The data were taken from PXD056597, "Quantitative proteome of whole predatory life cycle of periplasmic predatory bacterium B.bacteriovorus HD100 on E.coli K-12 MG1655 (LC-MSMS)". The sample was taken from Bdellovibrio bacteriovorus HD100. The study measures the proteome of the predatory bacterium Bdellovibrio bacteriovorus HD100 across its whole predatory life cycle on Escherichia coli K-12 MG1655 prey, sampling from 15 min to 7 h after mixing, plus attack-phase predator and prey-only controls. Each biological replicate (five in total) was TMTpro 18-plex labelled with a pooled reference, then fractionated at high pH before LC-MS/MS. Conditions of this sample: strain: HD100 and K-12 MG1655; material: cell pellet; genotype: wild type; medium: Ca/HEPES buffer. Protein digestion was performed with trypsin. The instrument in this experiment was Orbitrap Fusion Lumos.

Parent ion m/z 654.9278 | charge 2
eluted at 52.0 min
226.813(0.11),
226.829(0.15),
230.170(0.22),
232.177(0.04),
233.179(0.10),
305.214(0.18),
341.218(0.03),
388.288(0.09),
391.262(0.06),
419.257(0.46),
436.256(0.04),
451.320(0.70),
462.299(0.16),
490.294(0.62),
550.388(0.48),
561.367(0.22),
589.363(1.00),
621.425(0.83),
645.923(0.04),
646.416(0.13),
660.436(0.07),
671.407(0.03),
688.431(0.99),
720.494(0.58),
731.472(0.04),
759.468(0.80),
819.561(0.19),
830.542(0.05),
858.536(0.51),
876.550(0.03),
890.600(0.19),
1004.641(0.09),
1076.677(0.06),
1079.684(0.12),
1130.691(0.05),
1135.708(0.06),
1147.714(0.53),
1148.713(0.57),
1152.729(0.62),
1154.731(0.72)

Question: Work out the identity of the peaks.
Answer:
589.363 → b3
688.431 → b4
621.425 → y3
759.468 → b5
451.320 → y1
490.294 → b2
720.494 → y4
858.536 → b6
550.388 → y2
419.257 → b1
561.367 → a3
819.561 → y5
890.600 → y6
305.214 → whole tag
462.299 → a2
646.416 → precursor-NH3^2+
660.436 → a4
391.262 → a1
830.542 → a6
645.923 → precursor-H2O^2+
731.472 → a5
671.407 → b4-NH3
341.218 → internal AVVA

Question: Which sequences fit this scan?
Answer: (tmtpro)-NAVVAVK(tmtpro) (prob. 0.99)

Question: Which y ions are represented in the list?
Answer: y1, y2, y3, y4, y5 and y6.